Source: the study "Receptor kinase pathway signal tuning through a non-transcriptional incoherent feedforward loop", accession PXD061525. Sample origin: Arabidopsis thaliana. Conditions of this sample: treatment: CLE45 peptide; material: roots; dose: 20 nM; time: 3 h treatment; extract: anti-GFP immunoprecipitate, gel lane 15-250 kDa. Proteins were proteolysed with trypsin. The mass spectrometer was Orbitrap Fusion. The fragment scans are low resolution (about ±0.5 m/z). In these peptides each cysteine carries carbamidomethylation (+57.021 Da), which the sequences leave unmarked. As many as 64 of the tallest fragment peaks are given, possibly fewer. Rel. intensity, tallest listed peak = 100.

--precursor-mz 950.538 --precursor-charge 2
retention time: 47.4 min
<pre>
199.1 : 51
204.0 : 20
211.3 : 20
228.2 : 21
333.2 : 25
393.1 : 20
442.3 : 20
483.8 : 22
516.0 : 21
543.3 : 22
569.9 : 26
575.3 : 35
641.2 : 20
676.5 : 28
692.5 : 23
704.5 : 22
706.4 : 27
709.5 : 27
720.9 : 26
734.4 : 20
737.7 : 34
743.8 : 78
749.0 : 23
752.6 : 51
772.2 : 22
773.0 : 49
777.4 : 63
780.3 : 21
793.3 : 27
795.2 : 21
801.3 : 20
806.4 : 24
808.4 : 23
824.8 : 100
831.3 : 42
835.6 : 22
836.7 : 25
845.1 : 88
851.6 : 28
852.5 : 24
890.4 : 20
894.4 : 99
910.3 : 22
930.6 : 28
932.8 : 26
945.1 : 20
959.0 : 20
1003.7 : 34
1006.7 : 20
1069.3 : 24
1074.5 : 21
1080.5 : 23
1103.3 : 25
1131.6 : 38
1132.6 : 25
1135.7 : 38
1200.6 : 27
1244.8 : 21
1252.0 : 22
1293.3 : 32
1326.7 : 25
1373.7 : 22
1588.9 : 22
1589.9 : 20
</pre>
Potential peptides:
  VVITNLESDKLIELDAK (good, 90%)
PTMs: none
Formula: C84H146N20O29
Calculated mass: 1899.0565 Da
Explained intensity: 16%
Bonds covered: 7 of 16
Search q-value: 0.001
Order not fixed by the main ion series: T4-N5, L6-E7, S8-K10, E13-L14, D15-K17
Fragment assignments: 199.1 b2 | 333.2 y3 | 575.3 y5 | 795.2 y14^2 | 801.3 y7 | 851.6 y15^2 | 1131.6 y10 | 1132.6 y10+i | 1373.7 y12 | 1588.9 y14 | 1589.9 y14+i